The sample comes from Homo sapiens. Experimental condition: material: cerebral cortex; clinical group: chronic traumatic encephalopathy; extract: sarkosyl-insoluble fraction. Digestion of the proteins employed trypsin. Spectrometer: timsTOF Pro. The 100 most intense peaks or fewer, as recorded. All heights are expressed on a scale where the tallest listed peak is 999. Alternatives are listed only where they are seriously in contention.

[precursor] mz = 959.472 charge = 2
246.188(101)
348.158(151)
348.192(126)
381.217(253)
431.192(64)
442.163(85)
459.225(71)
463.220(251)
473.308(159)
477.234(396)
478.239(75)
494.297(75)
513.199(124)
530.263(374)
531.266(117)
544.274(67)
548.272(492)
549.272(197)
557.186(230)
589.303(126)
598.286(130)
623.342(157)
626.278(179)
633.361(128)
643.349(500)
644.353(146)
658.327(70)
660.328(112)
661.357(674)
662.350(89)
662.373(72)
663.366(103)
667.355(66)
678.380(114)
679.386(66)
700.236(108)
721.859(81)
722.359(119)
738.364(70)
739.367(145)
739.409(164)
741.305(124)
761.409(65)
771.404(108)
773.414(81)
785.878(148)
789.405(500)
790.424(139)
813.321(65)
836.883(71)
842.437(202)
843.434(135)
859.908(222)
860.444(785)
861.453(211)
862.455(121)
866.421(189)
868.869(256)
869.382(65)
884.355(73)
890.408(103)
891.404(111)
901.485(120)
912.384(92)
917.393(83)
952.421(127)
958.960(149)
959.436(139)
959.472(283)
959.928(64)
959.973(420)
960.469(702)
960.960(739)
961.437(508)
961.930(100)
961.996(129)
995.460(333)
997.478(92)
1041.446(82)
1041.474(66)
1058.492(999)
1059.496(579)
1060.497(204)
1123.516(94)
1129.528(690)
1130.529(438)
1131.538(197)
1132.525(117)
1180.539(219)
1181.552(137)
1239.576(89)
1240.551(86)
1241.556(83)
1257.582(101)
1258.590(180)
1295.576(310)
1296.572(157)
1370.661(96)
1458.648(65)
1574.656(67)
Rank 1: TVFEALQAPAC(triox)HENLVK
Confidence: very likely
Not ruled out: none found
Modifications: trioxidation on C11; Explained intensity: 60%; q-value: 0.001; Precursor neutral mass: 1916.929 Da; Order not shown by the fragments: T1-F3, H12-E13, N14-L15, V16-K17
Ion assignments:
348.192 → b3
459.225 → b4-H2O
473.308 → y4
477.234 → b4
478.239 → b4 isotope
530.263 → b5-H2O
531.266 → b5-H2O isotope
548.272 → b5
549.272 → b5 isotope
633.361 → a6
643.349 → b6-H2O
644.353 → b6-H2O isotope
661.357 → b6
700.236 → internal PAC(triox)HEN
739.409 → y6
771.404 → b7-H2O
785.878 → y14++
789.405 → b7
836.883 → b15++
842.437 → b8-H2O
843.434 → b8-H2O isotope
860.444 → b8
861.453 → b8 isotope
862.455 → b8 2nd isotope
890.408 → y7
891.404 → y7 isotope
959.472 → precursor++
959.973 → precursor++ isotope
960.469 → precursor++ 2nd isotope
961.437 → y8
1041.474 → y9-NH3
1058.492 → y9
1059.496 → y9 isotope
1060.497 → y9 2nd isotope
1129.528 → y10
1130.529 → y10 isotope
1131.538 → y10 2nd isotope
1239.576 → y11-H2O
1240.551 → y11-NH3
1241.556 → y11-NH3 isotope
1257.582 → y11
1370.661 → y12